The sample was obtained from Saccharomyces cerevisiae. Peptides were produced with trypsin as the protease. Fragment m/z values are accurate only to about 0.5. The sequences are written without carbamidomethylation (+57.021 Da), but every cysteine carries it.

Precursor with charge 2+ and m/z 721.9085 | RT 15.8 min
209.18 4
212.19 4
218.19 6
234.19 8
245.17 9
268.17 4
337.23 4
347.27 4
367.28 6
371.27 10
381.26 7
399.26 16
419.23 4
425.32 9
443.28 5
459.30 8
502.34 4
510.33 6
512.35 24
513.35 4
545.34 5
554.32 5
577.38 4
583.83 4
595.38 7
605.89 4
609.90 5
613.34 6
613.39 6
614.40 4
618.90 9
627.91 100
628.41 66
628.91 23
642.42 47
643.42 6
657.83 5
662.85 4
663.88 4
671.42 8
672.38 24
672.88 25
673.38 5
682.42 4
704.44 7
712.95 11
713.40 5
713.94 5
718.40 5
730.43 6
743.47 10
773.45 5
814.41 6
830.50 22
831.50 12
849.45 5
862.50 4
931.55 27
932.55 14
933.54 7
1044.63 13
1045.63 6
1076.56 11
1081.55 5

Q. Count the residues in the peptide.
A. Length: 14 residues.

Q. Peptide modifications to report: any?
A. Nope.

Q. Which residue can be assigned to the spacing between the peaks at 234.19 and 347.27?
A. gap=113.08; residue=leucine or isoleucine (L/I); residue mass=113.08

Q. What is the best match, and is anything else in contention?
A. TSPLLTSTPPTISK, firm

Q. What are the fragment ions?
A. 234.19 y_2 | 268.17 b_3-H2O | 347.27 y_3 | 371.27 a_4 | 381.26 b_4-H2O | 399.26 b_4 | 512.35 b_5 | 513.35 b_5+i | 545.34 y_5 | 595.38 b_6-H2O | 613.39 b_6 | 618.90 y_12-H2O²⁺ | 627.91 y_12²⁺ | 642.42 y_6 | 643.42 y_6+i | 671.42 y_13²⁺ | 672.38 a_7 | 682.42 b_7-H2O | 712.95 prec-H2O²⁺ | 743.47 y_7 | 773.45 a_8 | 830.50 y_8 | 831.50 y_8+i | 931.55 y_9 | 932.55 y_9+i | 1044.63 y_10 | 1045.63 y_10+i

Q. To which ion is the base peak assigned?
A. Identity of m/z 627.91: y_12²⁺ - the last 12 residues (PLLTSTPPTISK), charge 2+.

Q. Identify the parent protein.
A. Peroxisomal membrane protein PEX30 (PEX30, Q06169), residues 60 to 73.

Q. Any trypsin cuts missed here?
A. None present.